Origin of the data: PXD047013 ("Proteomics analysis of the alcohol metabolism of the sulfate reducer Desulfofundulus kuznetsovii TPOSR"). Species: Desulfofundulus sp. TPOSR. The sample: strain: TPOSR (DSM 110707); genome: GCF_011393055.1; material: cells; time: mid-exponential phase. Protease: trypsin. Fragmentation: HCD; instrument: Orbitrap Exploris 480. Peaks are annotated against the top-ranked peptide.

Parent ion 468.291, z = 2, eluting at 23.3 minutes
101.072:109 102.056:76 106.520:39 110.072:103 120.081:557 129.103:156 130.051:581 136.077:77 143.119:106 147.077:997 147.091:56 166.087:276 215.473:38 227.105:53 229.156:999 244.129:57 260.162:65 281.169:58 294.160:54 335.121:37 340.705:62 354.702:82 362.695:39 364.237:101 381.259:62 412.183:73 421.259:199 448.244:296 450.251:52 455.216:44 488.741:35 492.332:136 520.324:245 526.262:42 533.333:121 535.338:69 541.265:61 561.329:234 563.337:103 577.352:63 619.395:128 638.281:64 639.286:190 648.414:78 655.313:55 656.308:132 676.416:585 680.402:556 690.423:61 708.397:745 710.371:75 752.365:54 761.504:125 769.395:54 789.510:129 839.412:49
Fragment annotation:
y1	147.077
y2	260.162
b3	364.237
b4	421.259
b5	520.324
b6	619.395
b7	676.416
b8	789.510
y1-17	130.051
a5	492.332
a8	761.504
int. HGV	294.160
immonium Q	101.072
immonium H	110.072
Candidate: LIHGVVGLQ
How sure: almost certain, 99%
Modifications: none; Elemental formula: C43H74N12O11; Theoretical neutral mass: 934.5600 Da; Share of listed intensity explained: 37%; Bonds covered: 6 of 8; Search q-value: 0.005